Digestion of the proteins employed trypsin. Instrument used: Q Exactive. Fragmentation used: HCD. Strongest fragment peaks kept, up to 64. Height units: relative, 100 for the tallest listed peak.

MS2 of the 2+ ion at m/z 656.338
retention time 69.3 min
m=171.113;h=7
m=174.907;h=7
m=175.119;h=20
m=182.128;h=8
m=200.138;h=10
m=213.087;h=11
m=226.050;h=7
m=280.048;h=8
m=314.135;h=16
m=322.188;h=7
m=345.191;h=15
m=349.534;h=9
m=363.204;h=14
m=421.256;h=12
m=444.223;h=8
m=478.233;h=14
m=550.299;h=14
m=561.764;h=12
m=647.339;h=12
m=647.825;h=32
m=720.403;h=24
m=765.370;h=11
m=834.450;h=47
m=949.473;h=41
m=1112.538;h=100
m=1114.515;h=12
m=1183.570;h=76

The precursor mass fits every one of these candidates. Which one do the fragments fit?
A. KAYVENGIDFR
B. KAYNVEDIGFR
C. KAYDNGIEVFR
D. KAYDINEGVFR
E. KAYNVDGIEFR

The peptide is KAYDNGIEVFR (C). Compare the matched b and y ions: 8 for A, 7 for B, 12 for C, 10 for D and 7 for E.

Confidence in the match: 99%
Fragment annotation:
175.119	y1+
322.188	y2+
421.256	y3+
550.299	y4+
720.403	y6+
834.450	y7+
949.473	y8+
1112.538	y9+
1183.570	y10+
200.138	b2+
363.204	b3+
478.233	b4+
182.128	b2-H2O+
345.191	b3-H2O+
647.339	prec-H2O++
647.825	prec-NH3++
171.113	GI internal